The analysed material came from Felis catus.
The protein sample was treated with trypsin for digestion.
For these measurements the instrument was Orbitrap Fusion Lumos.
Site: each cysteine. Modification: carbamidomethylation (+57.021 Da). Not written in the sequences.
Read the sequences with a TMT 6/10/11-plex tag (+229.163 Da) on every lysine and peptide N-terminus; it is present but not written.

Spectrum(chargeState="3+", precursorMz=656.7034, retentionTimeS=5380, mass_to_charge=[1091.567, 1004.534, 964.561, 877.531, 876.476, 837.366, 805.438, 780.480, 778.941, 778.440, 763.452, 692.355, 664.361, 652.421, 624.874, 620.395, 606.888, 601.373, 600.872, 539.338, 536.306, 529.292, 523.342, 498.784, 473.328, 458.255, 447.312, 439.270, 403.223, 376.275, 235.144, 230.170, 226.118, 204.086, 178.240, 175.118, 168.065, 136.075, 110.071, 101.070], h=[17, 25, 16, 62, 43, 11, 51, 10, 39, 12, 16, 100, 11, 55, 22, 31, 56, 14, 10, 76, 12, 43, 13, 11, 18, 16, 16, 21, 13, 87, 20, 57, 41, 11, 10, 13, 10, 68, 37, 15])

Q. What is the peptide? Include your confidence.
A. NNAYLAQSPQLYK - secure, 99%

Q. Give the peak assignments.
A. immonium Q at 101.070; immonium Y at 136.075; internal PQ at 226.118; tag ion at 230.170; y1 at 376.275; y5++ at 439.270; b2 at 458.255; b3 at 529.292; y2 at 539.338; y3 at 652.421; a4 at 664.361; b4 at 692.355; y4-NH3 at 763.452; y4 at 780.480; b5 at 805.438; b6 at 876.476; y5 at 877.531; y6 at 964.561; b7 at 1004.534; b8 at 1091.567

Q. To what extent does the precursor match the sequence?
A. Referenced to the computed m/z of 656.7033, the error is +0.1 ppm.